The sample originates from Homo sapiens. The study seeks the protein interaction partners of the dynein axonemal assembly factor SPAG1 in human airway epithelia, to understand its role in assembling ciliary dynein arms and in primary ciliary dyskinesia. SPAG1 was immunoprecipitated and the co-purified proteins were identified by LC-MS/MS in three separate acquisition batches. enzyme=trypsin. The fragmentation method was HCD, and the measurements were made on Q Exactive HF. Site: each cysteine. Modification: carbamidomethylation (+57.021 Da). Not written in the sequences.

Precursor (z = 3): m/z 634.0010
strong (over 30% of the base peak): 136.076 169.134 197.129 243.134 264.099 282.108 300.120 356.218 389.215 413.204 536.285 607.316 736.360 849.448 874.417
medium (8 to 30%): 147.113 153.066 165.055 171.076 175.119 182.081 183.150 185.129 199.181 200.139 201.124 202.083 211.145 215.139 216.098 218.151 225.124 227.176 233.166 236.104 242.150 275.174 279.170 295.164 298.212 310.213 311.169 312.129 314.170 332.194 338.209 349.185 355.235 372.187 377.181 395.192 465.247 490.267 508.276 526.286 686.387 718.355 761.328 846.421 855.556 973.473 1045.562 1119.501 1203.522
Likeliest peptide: [Acetyl]-EQLLQSNPVLEAFGNAK
Reliability: 85%
Alternative assignments: another sequence or form (15%)
Chemical formula: C84H134N22O28
Calculated mass: 1898.9738 Da
Precursor error: +3.9 ppm
Bond coverage: 12 of 16
Stretches of unproven order: E1-Q2, Q5-N7, P8-V9
Peak identities: [(147.11, "y1"), (200.14, "y2-H2O"), (201.12, "y2-NH3"), (218.15, "y2"), (282.11, "b2-H2O"), (300.12, "b2"), (310.21, "internal PVL"), (311.17, "internal NPV"), (314.17, "internal LEA"), (332.19, "y3"), (355.24, "internal QLL"), (372.19, "y4-NH3"), (389.22, "y4"), (395.19, "b3-H2O"), (413.20, "b3"), (508.28, "b4-H2O"), (526.29, "b4"), (536.29, "y5"), (607.32, "y6"), (718.36, "y7-H2O"), (736.36, "y7"), (849.45, "y8"), (1045.56, "y10")]